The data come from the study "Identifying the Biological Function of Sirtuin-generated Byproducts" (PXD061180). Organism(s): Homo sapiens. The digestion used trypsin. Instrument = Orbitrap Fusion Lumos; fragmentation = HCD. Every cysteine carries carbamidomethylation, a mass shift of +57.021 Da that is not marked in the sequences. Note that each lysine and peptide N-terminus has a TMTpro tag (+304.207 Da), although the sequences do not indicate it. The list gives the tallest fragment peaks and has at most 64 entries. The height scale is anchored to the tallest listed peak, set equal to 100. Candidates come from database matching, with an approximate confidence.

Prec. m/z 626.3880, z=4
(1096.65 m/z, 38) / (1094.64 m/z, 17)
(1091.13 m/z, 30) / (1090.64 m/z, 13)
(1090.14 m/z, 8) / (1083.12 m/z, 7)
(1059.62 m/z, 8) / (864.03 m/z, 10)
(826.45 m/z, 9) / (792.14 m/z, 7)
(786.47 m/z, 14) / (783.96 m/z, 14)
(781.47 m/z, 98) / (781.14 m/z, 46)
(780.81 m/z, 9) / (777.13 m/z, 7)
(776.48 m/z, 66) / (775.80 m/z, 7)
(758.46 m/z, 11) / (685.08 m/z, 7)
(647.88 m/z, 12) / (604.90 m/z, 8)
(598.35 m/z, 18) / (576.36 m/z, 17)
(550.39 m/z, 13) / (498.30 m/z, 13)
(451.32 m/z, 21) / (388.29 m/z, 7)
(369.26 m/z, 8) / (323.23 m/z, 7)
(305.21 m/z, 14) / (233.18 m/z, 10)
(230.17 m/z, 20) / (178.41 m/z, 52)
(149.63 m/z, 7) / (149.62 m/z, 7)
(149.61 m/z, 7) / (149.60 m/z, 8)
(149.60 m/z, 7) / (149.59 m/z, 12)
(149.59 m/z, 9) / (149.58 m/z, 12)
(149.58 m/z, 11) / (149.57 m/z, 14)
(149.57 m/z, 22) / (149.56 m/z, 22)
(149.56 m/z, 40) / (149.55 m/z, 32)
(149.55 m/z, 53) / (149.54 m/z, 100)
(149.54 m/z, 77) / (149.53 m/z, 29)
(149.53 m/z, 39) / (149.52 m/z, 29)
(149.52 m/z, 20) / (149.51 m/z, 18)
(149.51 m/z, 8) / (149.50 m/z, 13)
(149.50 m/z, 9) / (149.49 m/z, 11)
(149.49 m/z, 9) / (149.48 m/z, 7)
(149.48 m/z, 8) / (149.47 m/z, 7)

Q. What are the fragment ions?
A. y1 at 451.32, y2 at 550.39, y4 at 776.48, y5^2 at 604.90, b1^2 at 369.26, b3^2 at 498.30, b5^2 at 598.35, b6^2 at 647.88, b7^2 at 864.03, b7^3 at 576.36, cleaved tag at 305.21

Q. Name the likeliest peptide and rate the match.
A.
1. KEEAEVKPEVK (prob. 99%)

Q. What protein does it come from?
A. Eukaryotic translation initiation factor 3 subunit J (EIF3J, O75822), residues 60 to 70.

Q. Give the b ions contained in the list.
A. b1, b3, b5, b6 and b7.

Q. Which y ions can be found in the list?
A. y1, y2, y4 and y5.

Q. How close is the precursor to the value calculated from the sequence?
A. Compared with the calculated m/z (626.3876), the error amounts to +0.7 ppm.